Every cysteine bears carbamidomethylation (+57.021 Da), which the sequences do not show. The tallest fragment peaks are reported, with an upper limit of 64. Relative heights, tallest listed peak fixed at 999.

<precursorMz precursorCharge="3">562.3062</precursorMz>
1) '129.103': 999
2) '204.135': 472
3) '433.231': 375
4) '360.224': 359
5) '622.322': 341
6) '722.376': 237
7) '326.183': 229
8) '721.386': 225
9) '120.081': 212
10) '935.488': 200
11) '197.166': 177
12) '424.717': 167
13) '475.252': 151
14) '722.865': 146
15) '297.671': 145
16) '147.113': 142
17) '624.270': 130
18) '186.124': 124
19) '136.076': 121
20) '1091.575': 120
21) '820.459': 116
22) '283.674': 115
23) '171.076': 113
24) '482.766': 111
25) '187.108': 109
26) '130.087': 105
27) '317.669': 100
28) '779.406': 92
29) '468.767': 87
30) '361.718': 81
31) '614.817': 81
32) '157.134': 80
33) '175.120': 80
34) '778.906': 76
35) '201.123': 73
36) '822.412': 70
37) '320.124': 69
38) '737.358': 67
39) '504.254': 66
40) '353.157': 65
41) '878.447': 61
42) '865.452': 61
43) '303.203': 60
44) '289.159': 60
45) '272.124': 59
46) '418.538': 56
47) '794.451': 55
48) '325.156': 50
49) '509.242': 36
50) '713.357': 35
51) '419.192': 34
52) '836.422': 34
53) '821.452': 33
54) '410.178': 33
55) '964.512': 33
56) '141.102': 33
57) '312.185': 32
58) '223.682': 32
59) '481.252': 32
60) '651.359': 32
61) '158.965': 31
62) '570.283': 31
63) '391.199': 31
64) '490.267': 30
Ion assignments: y1 +K 147.11 | y2 +G 204.14 | y3 +V 303.20 | y4 +G 360.22 | y5 +D 475.25 | y6 +F 622.32 | y7 +V 721.39 | y8 +V 820.46 | y9 +D 935.49 | y11 +GV 1091.58 | y12 2+ +H 614.82 | y16 2+ 778.91 | b6 2+ 297.67 | b7 +G 651.36 | b7 2+ 326.18 | b9 +VD 865.45 | b9 2+ 433.23 | b10 +V 964.51 | b10 2+ 482.77 | y1-H2O 129.10 | y1-NH3 130.09 | y2-H2O 186.12 | y2-NH3 187.11 | y15-H2O 2+ 713.36 | b6-NH3 2+ 289.16 | b7-NH3 2+ 317.67 | b9-NH3 2+ 424.72 | internal GVD 272.12 | internal FDG 320.12 | internal TGGH 353.16 | internal VFDG 419.19 | imm. F 120.08 | y16 2+ iso1 779.41
Match: KITGGHGVDVVFDGVGK [99%]
Formula: C75H121N21O23 | Monoisotopic mass: 1683.8944 Da | Bond coverage: 13 of 16 | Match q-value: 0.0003 | From protein: Probable quinone oxidoreductase (BJF96_g8850, A0A2J8EYR9) | Protein positions: 213-229 | Order not fixed by the main ion series: I2-G5

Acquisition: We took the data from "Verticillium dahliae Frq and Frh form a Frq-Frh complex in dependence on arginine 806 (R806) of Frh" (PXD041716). Material from Verticillium dahliae JR2 was analysed. Recorded for this sample: strain: JR2; material: mycelium; medium: simulated xylem medium (liquid); time: 2 days. enzyme=trypsin. Acquired on Q Exactive HF with HCD.